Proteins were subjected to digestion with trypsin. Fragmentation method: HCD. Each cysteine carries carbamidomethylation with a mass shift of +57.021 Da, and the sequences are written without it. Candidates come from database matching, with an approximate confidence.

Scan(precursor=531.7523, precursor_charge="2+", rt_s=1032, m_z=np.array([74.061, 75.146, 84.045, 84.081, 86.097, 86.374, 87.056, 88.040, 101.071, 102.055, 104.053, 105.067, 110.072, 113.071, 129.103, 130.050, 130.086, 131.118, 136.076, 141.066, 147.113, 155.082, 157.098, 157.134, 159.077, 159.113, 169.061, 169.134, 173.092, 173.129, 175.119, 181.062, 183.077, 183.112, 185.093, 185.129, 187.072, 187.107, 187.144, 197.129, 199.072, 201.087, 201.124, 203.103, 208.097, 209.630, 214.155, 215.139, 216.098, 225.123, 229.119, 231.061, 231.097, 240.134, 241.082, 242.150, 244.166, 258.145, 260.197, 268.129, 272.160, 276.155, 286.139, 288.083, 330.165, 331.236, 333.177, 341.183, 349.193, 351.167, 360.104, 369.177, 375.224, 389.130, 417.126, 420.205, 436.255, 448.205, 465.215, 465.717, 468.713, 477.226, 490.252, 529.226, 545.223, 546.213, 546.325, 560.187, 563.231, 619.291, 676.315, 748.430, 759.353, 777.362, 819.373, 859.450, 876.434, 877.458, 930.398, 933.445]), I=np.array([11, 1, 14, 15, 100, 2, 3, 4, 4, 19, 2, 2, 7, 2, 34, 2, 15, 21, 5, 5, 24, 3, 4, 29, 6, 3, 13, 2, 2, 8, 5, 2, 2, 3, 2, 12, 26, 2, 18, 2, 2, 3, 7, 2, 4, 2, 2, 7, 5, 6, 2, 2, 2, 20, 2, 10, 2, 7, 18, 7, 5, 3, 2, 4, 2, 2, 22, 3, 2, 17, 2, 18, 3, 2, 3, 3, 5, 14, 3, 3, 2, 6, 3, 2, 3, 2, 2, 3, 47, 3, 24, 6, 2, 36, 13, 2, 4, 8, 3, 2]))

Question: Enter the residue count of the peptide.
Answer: 10 residues.

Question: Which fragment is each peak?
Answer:
y1 +K: 147.113
y2 +E: 276.155
y3 +G: 333.177
y4 +D: 448.205
y5 +D: 563.231
y6 +I: 676.315
y7 +T: 777.362
y8 +V: 876.434
y9 +G: 933.445
b2 +EG: 187.072
b3 +V: 286.139
y1-H2O: 129.103
y1-NH3: 130.086
y5-H2O: 545.223
y7-H2O: 759.353
b2-H2O: 169.061
b3-H2O: 268.129
b4-H2O: 369.177
a1: 102.055
a2: 159.077
a3: 258.145
internal GV: 157.098
internal VT-CO: 173.129
internal VT-H2O: 183.112
internal TI-CO: 187.144
internal TI-H2O: 197.129
internal VT: 201.124
internal TI: 215.139
internal ID: 229.119
internal DD: 231.061
internal DDG: 288.083
internal TID: 330.165
internal DDGE: 417.126
T immonium: 74.061
E-H2O immonium: 84.045
K-NH3 immonium: 84.081
L/I immonium: 86.097
D immonium: 88.040

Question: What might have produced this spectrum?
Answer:
- EGVTIDDGEK (0.99)

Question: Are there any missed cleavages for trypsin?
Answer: None.

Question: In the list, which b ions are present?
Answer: b2 and b3.

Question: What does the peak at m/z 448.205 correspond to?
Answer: The peak at m/z 448.205 is y4: the last 4 residues (DGEK), charge 1+.

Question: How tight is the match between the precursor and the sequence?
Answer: The computed m/z is 531.7511; the error is therefore +2.2 ppm.